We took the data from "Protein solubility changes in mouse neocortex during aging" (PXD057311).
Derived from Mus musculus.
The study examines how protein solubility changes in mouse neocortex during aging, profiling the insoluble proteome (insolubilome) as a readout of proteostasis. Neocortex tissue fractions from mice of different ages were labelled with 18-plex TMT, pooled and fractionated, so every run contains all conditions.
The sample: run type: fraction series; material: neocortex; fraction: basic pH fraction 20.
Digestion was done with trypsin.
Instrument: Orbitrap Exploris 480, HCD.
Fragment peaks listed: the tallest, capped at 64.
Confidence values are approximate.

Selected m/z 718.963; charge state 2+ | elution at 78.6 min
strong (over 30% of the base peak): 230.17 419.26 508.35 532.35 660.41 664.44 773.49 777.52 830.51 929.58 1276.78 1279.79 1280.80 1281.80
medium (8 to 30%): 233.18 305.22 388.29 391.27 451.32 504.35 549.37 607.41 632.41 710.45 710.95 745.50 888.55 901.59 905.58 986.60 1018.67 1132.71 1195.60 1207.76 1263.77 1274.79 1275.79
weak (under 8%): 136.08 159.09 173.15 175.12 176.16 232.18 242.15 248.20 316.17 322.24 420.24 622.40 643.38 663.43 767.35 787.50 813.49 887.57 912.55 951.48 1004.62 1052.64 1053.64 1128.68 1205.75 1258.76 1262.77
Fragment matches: y(1) +K(+304.21) = 451.32; y(2) +G = 508.35; y(3) +V = 607.41; y(4) +G = 664.44; y(5) +L = 777.52; y(6) +Q = 905.58; y(7) +L = 1018.67; b(1) +(+304.21)-N = 419.26; b(2) +L = 532.35; b(3) +Q = 660.41; b(4) +L = 773.49; b(5) +G = 830.51; b(6) +V = 929.58; b(7) +G = 986.60; y(6)-NH3 = 888.55; b(3)-NH3 = 643.38; b(5)-NH3 = 813.49; b(6)-NH3 = 912.55; a(1) = 391.27; a(2) = 504.35; a(3) = 632.41; a(4) = 745.50; a(6) = 901.59; precursor-NH3²⁺ = 710.45; int(LQ) = 242.15; intact tag = 305.22; precursor-NH3²⁺ 13C = 710.95
Proposed sequence: (+304.21)-NLQLGVGK(+304.21)
Match probability: 99%
Modified residues: a TMTpro tag on the N-terminus and a TMTpro tag on K8
Theoretical neutral mass: 1435.9008 Da
Share of listed intensity explained: 64%
Cleavages seen: 7 of 7
Source protein: Multiple C2 and transmembrane domain-containing protein 1 (Mctp1, E9PV86)
Position in protein: 26-33
Organism: Mus musculus
Order not fixed by the main ion series: none